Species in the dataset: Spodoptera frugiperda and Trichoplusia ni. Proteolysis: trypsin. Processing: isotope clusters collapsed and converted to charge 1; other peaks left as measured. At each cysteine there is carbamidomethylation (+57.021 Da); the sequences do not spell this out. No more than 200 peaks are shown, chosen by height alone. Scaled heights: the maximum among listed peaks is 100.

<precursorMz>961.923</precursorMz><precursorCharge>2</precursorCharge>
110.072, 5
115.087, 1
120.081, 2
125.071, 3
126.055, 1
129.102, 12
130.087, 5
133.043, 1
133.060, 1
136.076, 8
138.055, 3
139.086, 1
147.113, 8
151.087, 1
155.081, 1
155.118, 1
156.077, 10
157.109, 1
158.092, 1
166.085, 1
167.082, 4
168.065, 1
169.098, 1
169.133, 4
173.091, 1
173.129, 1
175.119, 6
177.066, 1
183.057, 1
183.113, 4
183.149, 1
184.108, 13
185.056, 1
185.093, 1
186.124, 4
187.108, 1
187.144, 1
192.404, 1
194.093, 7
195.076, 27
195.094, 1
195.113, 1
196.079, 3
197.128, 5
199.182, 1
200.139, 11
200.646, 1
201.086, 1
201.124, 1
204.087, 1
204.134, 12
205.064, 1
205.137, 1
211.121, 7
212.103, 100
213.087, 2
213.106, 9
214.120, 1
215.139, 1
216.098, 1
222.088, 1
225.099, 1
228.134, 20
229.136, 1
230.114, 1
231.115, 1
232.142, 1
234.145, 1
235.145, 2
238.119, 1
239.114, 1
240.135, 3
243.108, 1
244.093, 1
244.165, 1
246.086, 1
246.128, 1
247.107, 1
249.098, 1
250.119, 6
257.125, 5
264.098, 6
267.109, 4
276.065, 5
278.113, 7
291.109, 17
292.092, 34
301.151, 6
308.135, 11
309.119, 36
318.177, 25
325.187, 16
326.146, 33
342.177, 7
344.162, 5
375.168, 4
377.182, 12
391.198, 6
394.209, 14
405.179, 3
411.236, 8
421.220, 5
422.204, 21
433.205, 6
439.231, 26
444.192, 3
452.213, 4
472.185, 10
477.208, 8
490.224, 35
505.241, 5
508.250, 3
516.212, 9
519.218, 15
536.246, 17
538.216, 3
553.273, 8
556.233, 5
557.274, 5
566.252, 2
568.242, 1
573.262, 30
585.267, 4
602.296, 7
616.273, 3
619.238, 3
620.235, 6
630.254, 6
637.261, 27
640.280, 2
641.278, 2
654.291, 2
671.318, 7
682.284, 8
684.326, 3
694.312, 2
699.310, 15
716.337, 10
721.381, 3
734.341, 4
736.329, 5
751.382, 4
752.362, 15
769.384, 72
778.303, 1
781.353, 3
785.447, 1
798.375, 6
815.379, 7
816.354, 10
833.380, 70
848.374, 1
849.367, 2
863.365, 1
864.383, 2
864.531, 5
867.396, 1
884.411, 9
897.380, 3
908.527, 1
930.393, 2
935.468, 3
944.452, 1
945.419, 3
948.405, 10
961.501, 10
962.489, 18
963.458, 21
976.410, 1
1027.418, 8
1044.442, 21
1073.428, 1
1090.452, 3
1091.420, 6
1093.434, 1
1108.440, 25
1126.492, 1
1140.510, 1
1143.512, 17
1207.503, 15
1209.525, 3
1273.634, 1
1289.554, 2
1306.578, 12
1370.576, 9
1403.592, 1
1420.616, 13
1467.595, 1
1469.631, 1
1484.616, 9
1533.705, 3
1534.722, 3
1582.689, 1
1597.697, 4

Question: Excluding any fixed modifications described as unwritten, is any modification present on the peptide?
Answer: Yes, this peptide carries oxidation on M12.

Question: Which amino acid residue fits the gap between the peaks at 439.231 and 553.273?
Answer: The step is 114.042; asparagine (N) has residue mass 114.043 and matches it.

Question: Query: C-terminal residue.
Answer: It is lysine (K).

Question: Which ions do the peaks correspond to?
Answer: 129.102 -> y1-H2O | 130.087 -> y1-NH3 | 133.043 -> imm. C(cam) | 136.076 -> imm. Y | 147.113 -> y1 | 169.133 -> internal PV-CO | 184.108 -> a2 | 185.093 -> internal DP-CO | 186.124 -> y2-H2O | 187.108 -> y2-NH3 | 194.093 -> b2-H2O | 195.076 -> b2-NH3 | 195.094 -> b2-H2O iso1 | 196.079 -> b2-NH3 iso1 | 197.128 -> internal PV | 200.139 -> internal NL-CO | 204.134 -> y2 | 205.064 -> internal M(+15.99)G | 205.137 -> y2 iso1 | 212.103 -> b2 | 213.087 -> internal DP | 213.106 -> b2 iso1 | 228.134 -> internal NL | 229.136 -> internal NL iso1 | 250.119 -> internal NY-CO | 276.065 -> internal CD | 278.113 -> internal NY | 301.151 -> y3-NH3 | 308.135 -> b3-H2O | 309.119 -> b3-NH3 | 318.177 -> y3 | 325.187 -> internal PNL | 326.146 -> b3 | 342.177 -> internal NLN | 344.162 -> internal PVM(+15.99) | 377.182 -> internal NYV | 391.198 -> internal LNY | 411.236 -> a4 | 421.220 -> b4-H2O | 422.204 -> b4-NH3 | 433.205 -> y4 | 439.231 -> b4 | 472.185 -> internal VCDP | 490.224 -> y5 | 505.241 -> internal NLNY | 516.212 -> internal PVM(+15.99)GD | 536.246 -> b5-NH3 | 553.273 -> b5 | 573.262 -> y6-CH4SO | 602.296 -> internal PNLNY | 620.235 -> y6-NH3 | 630.254 -> internal PVM(+15.99)GDN | 637.261 -> y6 | 699.310 -> b6-NH3 | 716.337 -> b6 | 736.329 -> y7 | 769.384 -> y8-CH4SO | 798.375 -> b7-NH3 | 815.379 -> y8-H2O | 816.354 -> y8-NH3 | 833.380 -> y8 | 884.411 -> y9-CH4SO | 930.393 -> y9-H2O | 948.405 -> y9 | 1044.442 -> y10-CH4SO | 1073.428 -> b9-NH3 | 1091.420 -> y10-NH3 | 1108.440 -> y10 | 1143.512 -> y11-CH4SO | 1207.503 -> y11 | 1306.578 -> y12-CH4SO | 1370.576 -> y12 | 1420.616 -> y13-CH4SO | 1467.595 -> y13-NH3 | 1484.616 -> y13 | 1533.705 -> y14-CH4SO | 1597.697 -> y14

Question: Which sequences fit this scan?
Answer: NPNLNYVCDPVM(+15.99)GDNGK
Probability correct: 99%

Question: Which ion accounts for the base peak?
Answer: m/z 212.103: b2, the first 2 residues (NP), charge 1+.